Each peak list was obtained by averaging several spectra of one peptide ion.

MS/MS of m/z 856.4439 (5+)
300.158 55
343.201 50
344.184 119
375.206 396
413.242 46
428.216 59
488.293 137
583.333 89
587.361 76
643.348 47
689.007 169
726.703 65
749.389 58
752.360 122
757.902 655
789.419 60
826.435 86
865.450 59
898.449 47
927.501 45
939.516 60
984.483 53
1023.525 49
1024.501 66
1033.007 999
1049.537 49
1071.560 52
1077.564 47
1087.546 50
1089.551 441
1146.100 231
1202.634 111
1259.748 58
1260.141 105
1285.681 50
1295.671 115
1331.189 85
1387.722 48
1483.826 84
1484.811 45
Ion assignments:
y15++ 898.45
y17++ +TA 984.48
y18++ +P 1033.01
y18+++ 689.01
y19++ +L 1089.55
y19+++ 726.70
y20++ +I 1146.10
y21++ +L 1202.63
y22++ +D 1260.14
y23++ +A 1295.67
y24++ +A 1331.19
y25++ +L 1387.72
b3 +NFI 375.21
b4 +I 488.29
b5 +V 587.36
b7 +SD 789.42
b9 +PY 1049.54
y18-NH3++ 1024.50
int. ADL 300.16
int. SALA 343.20
int. ADLI 413.24
ID: NFIIVSDPYPTVSALAADLILPTAMWVEKEGAYGNAERR
Est. probability: 90%
Next best: -
Molecular formula: C194H301N49O58S
Theoretical neutral mass: 4277.1831 Da
Matched intensity: 65%
Backbone bonds with an ion: 15 of 38
From protein: Periplasmic nitrate reductase (napA, P33937)
Protein's organism: Escherichia coli
Order not fixed by the main ion series: N1-I3, S6-D7, P8-Y9, P10-A14, T23-A24, M25-R39

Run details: Taxon: Escherichia coli. Fragment ions were generated by HCD.